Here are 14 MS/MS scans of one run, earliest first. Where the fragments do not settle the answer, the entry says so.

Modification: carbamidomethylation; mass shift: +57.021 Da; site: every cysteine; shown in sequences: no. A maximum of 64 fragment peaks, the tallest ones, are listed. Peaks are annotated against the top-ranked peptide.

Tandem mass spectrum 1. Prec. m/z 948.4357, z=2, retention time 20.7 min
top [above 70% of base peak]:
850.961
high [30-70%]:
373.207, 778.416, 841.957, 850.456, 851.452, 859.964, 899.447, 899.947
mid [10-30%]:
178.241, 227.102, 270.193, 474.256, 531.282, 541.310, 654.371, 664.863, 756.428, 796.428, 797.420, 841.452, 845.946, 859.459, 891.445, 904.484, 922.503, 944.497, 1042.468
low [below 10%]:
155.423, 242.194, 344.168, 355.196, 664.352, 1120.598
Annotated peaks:
373.21	y3
474.26	y4
531.28	y5
756.43	y7
270.19	b2
541.31	b5
355.20	y3-H2O
922.50	y9-H3PO4
778.42	b8-H3PO4
1042.47	b10-H3PO4
899.45	prec-H3PO4(2+)
899.95	prec-H3PO4(2+)+i
Peptide candidates:
1. RLPSSPAS[Phospho]PS[Phospho]PKGTPEK - highly likely

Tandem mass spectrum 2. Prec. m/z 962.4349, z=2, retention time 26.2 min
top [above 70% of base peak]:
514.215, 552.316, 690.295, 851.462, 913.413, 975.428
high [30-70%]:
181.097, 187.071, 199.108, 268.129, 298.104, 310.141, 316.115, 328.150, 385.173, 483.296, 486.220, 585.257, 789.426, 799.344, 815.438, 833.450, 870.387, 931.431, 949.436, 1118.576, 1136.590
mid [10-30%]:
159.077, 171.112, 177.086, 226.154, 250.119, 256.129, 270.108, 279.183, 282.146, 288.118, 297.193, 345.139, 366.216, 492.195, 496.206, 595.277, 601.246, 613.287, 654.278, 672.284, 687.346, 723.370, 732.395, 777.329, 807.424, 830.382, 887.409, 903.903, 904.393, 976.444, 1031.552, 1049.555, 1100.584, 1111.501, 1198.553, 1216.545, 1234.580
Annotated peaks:
177.09	y2
492.20	y5
690.30	y7
777.33	y8
975.43	y10
226.15	b2
297.19	b3
483.30	b5
949.44	b9
1234.58	b12
159.08	y2-H2O
288.12	y3-H2O
345.14	y4-H2O
672.28	y7-H2O
279.18	b3-H2O
366.22	b4-H2O
552.32	b6-H3PO4
830.38	b8-H2O
851.46	b9-H3PO4
931.43	b9-H2O
1049.56	b11-H3PO4
1136.59	b12-H3PO4
1216.55	b12-H2O
256.13	internal PAS
298.10	internal EGE-H2O
310.14	internal PTE-H2O
316.12	internal EGE
328.15	internal PTE
385.17	internal PTEG
514.22	internal PTEGE
585.26	internal PTEGEA
613.29	internal PTSPTE
Peptide candidates:
1. KPASVS[Phospho]PTTPTSPTEGEAS - highly likely

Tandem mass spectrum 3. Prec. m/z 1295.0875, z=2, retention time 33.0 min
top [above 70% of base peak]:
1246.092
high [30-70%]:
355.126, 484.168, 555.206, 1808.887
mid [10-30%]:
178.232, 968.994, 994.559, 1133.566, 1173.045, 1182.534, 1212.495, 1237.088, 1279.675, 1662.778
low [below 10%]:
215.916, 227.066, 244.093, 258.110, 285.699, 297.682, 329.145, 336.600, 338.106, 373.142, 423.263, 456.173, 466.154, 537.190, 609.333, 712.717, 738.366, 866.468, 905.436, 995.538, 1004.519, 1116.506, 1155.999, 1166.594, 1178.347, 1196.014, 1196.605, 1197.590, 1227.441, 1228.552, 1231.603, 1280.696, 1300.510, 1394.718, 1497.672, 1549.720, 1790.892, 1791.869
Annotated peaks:
423.26	y3
609.33	y5
738.37	y6
866.47	y7
994.56	y8
1166.59	y10
1279.68	y11
1394.72	y12
1808.89	y16
968.99	y17(2+)
1004.52	y18(2+)
1790.89	y16-H2O
1791.87	y16-NH3
227.07	b2-H3PO4
355.13	b3-H3PO4
484.17	b4-H3PO4
555.21	b5-H3PO4
1212.50	b11-H3PO4
1116.51	b20-H3PO4(2+)
1173.05	b21-H3PO4(2+)
1246.09	prec-H3PO4(2+)
244.09	internal DQ
258.11	internal QE
329.15	internal QEA
Peptide candidates:
1. [Acetyl]-S[Phospho]DQEAKPSTEDLGDKKEGEYIK - almost certain

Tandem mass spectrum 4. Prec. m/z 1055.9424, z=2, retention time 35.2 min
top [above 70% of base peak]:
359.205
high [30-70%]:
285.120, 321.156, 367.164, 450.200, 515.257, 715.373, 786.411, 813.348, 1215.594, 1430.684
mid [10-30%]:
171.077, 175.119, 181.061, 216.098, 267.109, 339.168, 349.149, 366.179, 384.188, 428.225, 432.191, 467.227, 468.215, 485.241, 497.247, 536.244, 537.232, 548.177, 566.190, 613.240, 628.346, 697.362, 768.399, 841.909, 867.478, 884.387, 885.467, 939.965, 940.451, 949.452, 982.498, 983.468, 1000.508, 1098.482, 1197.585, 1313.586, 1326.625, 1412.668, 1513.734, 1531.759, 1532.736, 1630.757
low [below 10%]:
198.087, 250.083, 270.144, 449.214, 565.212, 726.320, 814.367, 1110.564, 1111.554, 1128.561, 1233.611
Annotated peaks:
175.12	y1
359.21	y3
613.24	y5
726.32	y6
813.35	y7
884.39	y8
983.47	y9
1098.48	y10
1313.59	y12
216.10	b2
428.23	y4-H3PO4
515.26	y5-H3PO4
628.35	y6-H3PO4
715.37	y7-H3PO4
786.41	y8-H3PO4
1000.51	y10-H3PO4
1128.56	y11-H3PO4
1215.59	y12-H3PO4
1430.68	y14-H3PO4
198.09	b2-H2O
285.12	b3-H3PO4
384.19	b4-H3PO4
485.24	b5-H3PO4
566.19	b5-NH3
Peptide candidates:
1. QSS[Phospho]VTSQSQDVASLSS[Phospho]PSR - highly likely
2. QS[Phospho]SVTSQSQDVASLSS[Phospho]PSR - less likely
Positional isomers that this scan does not fully resolve.

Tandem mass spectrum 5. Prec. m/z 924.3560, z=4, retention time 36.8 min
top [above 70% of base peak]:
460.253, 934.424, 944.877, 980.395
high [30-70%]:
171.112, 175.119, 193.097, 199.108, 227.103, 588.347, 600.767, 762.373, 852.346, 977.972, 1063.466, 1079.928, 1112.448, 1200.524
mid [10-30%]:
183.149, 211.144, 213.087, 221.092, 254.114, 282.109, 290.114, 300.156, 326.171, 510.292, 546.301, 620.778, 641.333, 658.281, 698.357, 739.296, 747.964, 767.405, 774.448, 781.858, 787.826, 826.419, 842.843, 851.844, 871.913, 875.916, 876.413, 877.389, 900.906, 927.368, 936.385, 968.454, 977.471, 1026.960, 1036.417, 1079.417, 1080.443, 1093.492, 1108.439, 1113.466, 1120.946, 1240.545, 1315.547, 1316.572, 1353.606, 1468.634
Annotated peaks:
175.12	y1
546.30	y4
762.37	y6
934.42	y8
1063.47	y9
1200.52	y10
600.77	y10(2+)
1315.55	y11
658.28	y11(2+)
851.84	y14(2+)
944.88	y16(2+)
980.40	y17(2+)
199.11	b2
300.16	b3
510.29	b5
641.33	b6
826.42	b8
1108.44	b10
842.84	y14-H2O(2+)
1079.42	y19-H3PO4(2+)
1240.55	b12-H3PO4
171.11	a2
1080.44	a10
183.15	internal PL-CO
211.14	internal PL
852.35	y14(2+)+i
1079.93	y19-H3PO4(2+)+i
Peptide candidates:
1. TPTPLMANDS[Phospho]TETS[Phospho]EAGEEEEDHEGDSENKER - about even
2. TPTPLMANDST[Phospho]ETS[Phospho]EAGEEEEDHEGDSENKER - less likely
3. TPTPLMANDS[Phospho]TET[Phospho]SEAGEEEEDHEGDSENKER - less likely
4. TPTPLMANDSTET[Phospho]S[Phospho]EAGEEEEDHEGDSENKER - less likely
Positional isomers that this scan does not fully resolve.

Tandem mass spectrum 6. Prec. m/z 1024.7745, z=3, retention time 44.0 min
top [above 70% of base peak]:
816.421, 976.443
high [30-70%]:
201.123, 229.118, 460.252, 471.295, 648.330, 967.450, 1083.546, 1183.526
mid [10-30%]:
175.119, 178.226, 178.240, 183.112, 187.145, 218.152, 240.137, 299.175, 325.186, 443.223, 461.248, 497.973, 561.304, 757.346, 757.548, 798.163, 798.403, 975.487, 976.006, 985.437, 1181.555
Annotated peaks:
175.12	y1
460.25	y4
561.30	y5
648.33	y6
816.42	y8
229.12	b2
443.22	y4-NH3
1083.55	y11-H3PO4
201.12	a2
Peptide candidates:
1. EVLGQQGYIGHGGDPSS[Phospho]EPTS[Phospho]PASTPSTR - about even
2. EVLGQQGYIGHGGDPS[Phospho]SEPTS[Phospho]PASTPSTR - less likely
3. EVLGQQGY[Phospho]IGHGGDPSSEPTS[Phospho]PASTPSTR - less likely
Positional isomers that this scan does not fully resolve.

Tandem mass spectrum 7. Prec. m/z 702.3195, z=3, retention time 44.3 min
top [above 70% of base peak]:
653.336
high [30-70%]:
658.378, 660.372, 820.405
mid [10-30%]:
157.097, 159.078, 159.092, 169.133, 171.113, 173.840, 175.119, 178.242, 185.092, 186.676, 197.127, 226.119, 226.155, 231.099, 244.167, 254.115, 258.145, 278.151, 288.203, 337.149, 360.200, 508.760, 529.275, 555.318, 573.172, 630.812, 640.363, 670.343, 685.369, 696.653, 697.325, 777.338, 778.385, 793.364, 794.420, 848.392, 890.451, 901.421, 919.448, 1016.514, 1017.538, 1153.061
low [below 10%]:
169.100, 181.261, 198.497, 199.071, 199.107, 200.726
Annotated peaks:
175.12	y1
288.20	y2
660.37	y6
820.41	y7
919.45	y8
1016.51	y9
508.76	y9(2+)
696.65	prec-NH3(3+)
Peptide candidates:
1. GQDGS[Phospho]PTPAPTPVCPSTSLR - about even
2. GQDGSPT[Phospho]PAPTPVCPSTSLR - less likely
3. GQDGSPTPAPT[Phospho]PVCPSTSLR - less likely
Positional isomers that this scan does not fully resolve.

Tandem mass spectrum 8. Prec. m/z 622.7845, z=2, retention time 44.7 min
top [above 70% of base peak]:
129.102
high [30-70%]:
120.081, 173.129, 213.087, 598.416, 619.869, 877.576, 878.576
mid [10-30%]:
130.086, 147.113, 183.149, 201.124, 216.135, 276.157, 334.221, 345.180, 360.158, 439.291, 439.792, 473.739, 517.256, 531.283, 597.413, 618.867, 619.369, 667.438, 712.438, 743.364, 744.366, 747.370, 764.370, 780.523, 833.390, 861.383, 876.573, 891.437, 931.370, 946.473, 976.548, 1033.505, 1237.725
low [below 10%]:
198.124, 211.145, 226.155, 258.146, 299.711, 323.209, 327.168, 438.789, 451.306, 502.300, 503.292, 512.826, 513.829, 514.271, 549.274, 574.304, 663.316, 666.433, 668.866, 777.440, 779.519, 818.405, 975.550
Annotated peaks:
147.11	y1
276.16	y2
549.27	y4
663.32	y5
764.37	y6
931.37	y7
201.12	b2
129.10	y1-H2O
130.09	y1-NH3
258.15	y2-H2O
833.39	y7-H3PO4
946.47	y8-H3PO4
473.74	y8-H3PO4(2+)
1033.51	y9-H3PO4
517.26	y9-H3PO4(2+)
173.13	a2
Peptide candidates:
1. LSLS[Phospho]TNCIEK - almost certain

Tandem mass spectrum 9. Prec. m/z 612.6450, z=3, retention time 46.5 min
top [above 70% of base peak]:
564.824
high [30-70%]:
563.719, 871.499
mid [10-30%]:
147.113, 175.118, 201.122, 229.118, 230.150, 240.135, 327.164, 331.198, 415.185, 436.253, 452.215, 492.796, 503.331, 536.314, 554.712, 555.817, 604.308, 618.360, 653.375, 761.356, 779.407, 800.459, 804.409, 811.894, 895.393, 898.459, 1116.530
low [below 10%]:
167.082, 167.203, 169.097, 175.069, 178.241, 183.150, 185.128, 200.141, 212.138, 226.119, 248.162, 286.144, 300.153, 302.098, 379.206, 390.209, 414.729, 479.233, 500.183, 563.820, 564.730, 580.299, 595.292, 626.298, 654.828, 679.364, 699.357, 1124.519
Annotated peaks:
147.11	y1
331.20	y3
895.39	y8
1124.52	y10
654.83	y12(2+)
804.41	y15(2+)
229.12	b2
286.14	b3
415.19	b4
201.12	a2
Peptide candidates:
1. LDGELAITKPNVSS[Phospho]PSK - more likely than not
2. LDGELAITKPNVS[Phospho]SPSK - less likely
Positional isomers that this scan does not fully resolve.

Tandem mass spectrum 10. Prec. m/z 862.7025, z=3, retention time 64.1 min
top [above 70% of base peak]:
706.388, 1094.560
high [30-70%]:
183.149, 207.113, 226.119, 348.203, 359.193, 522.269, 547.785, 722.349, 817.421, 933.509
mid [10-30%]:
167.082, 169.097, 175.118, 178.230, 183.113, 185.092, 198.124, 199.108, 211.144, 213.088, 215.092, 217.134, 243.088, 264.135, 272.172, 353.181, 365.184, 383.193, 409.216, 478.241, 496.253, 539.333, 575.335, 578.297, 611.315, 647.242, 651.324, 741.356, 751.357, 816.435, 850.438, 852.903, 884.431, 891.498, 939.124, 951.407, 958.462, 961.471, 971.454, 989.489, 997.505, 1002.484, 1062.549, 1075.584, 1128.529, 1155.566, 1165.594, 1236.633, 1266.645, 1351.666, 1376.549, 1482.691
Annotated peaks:
359.19	y3
496.25	y4
706.39	y6
933.51	y8
1062.55	y9
1266.65	y11
478.24	y4-H2O
816.44	y7-H2O
817.42	y7-NH3
409.22	y7-NH3(2+)
207.11	a2
348.20	internal PLH
Peptide candidates:
1. YAPTTT[Phospho]PS[Phospho]PEDGFEVQPLHPDK - about even
2. YAPTT[Phospho]TPS[Phospho]PEDGFEVQPLHPDK - less likely
3. YAPT[Phospho]TTPS[Phospho]PEDGFEVQPLHPDK - less likely
4. YAPTT[Phospho]T[Phospho]PSPEDGFEVQPLHPDK - less likely
Positional isomers that this scan does not fully resolve.

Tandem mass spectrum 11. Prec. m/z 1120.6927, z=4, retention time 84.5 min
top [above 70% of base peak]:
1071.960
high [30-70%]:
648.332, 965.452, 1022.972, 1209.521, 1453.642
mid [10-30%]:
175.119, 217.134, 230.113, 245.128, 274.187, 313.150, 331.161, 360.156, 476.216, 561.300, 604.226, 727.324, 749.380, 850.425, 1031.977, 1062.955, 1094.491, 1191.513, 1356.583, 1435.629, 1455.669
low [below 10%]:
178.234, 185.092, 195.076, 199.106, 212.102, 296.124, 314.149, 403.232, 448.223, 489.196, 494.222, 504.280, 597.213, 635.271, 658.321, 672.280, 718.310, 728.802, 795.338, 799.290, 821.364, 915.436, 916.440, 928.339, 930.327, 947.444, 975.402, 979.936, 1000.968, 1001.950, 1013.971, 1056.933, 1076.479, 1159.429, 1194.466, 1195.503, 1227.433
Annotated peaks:
175.12	y1
274.19	y2
403.23	y3
504.28	y4
561.30	y5
648.33	y6
749.38	y7
850.43	y8
965.45	y9
1094.49	y10
1209.52	y11
1356.58	y12
1453.64	y13
727.32	y13(2+)
230.11	b2
331.16	b3
494.22	b4
947.44	y9-H2O
1076.48	y10-H2O
1191.51	y11-H2O
1435.63	y13-H2O
212.10	b2-H2O
313.15	b3-H2O
476.22	b4-H2O
199.11	internal PT
217.13	internal PF-CO
245.13	internal PF
360.16	internal PFD
489.20	internal PFDE
604.23	internal PFDED
635.27	internal PFSSTD
Peptide candidates:
1. TQTYPTDWSDDES[Phospho]NNPFSSTDANGDSNPFDEDTTSGTEVR - less likely
2. TQTYPTDWS[Phospho]DDESNNPFSSTDANGDSNPFDEDTTSGTEVR - less likely
3. TQTYPTDWSDDESNNPFS[Phospho]STDANGDSNPFDEDTTSGTEVR - less likely
4. TQTYPTDWSDDESNNPFSS[Phospho]TDANGDSNPFDEDTTSGTEVR - less likely
Positional isomers that this scan does not fully resolve.

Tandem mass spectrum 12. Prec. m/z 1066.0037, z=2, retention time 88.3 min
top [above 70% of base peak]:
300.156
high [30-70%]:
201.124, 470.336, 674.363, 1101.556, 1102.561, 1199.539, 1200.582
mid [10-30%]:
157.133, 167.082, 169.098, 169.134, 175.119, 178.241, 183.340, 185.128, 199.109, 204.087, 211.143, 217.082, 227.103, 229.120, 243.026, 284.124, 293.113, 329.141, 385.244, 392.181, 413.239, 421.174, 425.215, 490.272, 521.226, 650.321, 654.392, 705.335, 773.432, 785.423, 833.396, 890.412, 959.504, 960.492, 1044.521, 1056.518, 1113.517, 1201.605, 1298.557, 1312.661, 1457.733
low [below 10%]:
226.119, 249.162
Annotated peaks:
470.34	y4
1199.54	y11
185.13	b2
300.16	b3
413.24	b4
705.34	b6
833.40	b7
785.42	y7-H3PO4
1101.56	y11-H3PO4
1457.73	y14-H3PO4
157.13	a2
385.24	a4
392.18	internal DIY
421.17	internal YEQ
521.23	internal DIYE
1102.56	y11-H3PO4+i
Peptide candidates:
1. AIDIYEQVGTSAMDS[Phospho]PLLK - almost certain

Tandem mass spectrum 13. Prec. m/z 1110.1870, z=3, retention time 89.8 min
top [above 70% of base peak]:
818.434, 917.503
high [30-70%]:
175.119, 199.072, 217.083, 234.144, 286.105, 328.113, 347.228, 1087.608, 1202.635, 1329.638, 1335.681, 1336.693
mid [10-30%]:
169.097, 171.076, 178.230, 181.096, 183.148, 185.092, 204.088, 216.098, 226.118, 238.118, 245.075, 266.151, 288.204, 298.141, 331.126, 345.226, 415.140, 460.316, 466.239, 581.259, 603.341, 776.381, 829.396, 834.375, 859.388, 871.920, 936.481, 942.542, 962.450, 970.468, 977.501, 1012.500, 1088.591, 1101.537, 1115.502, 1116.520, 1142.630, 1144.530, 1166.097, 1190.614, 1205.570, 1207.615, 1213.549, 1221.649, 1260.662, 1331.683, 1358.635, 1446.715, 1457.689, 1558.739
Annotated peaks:
175.12	y1
288.20	y2
603.34	y5
818.43	y7
917.50	y8
1087.61	y10
217.08	b2
1207.62	b11
1012.50	y18-H3PO4(2+)
199.07	b2-H2O
286.11	b3-H2O
829.40	b15-H3PO4(2+)
Peptide candidates:
1. SESLQQNLLHGYAFS[Phospho]QDENGIVSQSEVIR - less likely
2. SES[Phospho]LQQNLLHGYAFSQDENGIVSQSEVIR - less likely
3. S[Phospho]ESLQQNLLHGYAFSQDENGIVSQSEVIR - less likely
4. SESLQQNLLHGY[Phospho]AFSQDENGIVSQSEVIR - less likely
Positional isomers that this scan does not fully resolve.

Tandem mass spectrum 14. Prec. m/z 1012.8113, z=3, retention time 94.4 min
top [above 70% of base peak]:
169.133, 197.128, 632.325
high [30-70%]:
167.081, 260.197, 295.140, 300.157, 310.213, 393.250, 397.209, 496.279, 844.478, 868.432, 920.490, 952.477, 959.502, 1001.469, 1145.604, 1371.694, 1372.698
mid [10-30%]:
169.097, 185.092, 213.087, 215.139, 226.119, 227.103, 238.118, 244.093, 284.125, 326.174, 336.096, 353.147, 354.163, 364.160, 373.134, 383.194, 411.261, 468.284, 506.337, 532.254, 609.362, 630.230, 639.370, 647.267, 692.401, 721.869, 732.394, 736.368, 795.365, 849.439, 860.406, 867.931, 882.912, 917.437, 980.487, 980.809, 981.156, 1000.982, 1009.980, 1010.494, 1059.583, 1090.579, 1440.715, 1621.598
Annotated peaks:
260.20	y2
632.33	y5
844.48	y7
959.50	y8
1145.60	y10
1371.69	y12
300.16	b3
397.21	b4
496.28	b5
609.36	b6
1440.72	y13-H3PO4
692.40	b7-H2O
468.28	a5
284.13	internal DPA
310.21	internal LPV
326.17	internal DLP
336.10	internal PAS[Phospho]
373.13	internal NEE
411.26	internal PVIT
639.37	internal PVITID
1372.70	y12+i
Peptide candidates:
1. ADLPVITIDPAS[Phospho]PQS[Phospho]PESVDLVNEELK - more likely than not
2. ADLPVIT[Phospho]IDPASPQS[Phospho]PESVDLVNEELK - less likely
3. ADLPVIT[Phospho]IDPAS[Phospho]PQSPESVDLVNEELK - less likely
Positional isomers that this scan does not fully resolve.

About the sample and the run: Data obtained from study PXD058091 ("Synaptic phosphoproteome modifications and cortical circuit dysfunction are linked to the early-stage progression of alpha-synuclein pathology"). The sample is from Mus musculus. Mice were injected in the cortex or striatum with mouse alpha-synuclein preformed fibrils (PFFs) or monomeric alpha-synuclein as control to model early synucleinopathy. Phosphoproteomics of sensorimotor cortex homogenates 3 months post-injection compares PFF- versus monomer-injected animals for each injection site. Conditions of this sample: strain: C57; material: sensorimotor cortex homogenate; treatment: monomeric alpha-synuclein (control); time: 3 months post-injection; extract: phosphopeptide enrichment (PolyMAC). Digestion was done with trypsin. Acquisition details: instrument Orbitrap Fusion Lumos, fragmentation HCD.